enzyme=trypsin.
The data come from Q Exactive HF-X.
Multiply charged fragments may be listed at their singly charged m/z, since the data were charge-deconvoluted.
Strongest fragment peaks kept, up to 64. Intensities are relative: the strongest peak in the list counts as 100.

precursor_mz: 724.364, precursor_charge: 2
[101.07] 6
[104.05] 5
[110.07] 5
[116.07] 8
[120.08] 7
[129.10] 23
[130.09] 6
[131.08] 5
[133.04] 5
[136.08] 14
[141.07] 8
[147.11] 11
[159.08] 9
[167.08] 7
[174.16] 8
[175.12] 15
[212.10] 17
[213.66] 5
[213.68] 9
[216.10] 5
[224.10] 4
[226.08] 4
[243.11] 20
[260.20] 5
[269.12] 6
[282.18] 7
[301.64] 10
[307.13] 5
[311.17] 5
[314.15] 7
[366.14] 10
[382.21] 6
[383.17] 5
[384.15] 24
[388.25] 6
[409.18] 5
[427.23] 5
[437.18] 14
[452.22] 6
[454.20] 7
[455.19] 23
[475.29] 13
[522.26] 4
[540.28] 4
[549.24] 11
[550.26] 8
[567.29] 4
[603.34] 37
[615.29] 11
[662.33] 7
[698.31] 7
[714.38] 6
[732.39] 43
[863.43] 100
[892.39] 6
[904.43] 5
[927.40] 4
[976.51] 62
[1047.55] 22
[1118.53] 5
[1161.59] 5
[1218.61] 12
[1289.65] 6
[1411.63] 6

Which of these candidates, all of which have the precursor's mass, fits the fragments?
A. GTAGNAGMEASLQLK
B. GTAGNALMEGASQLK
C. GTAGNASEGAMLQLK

(B)

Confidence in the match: firm, 99%
Matched peaks: immonium Q (101.07); immonium M (104.05); y1-H2O (129.10); y1-NH3 (130.09); a2 (131.08); b2-H2O (141.07); y1 (147.11); b2 (159.08); b3-H2O (212.10); int SQ (216.10); int AGN (243.11); y2 (260.20); b4-H2O (269.12); int AGNA (314.15); b5-H2O (383.17); b5-NH3 (384.15); y3 (388.25); b6-H2O (454.20); b6-NH3 (455.19); y4 (475.29); b7-H2O (567.29); y6 (603.34); y7-H2O (714.38); y7 (732.39); y8 (863.43); y9 (976.51); y10 (1047.55); y11 (1161.59); y12 (1218.61); y13 (1289.65)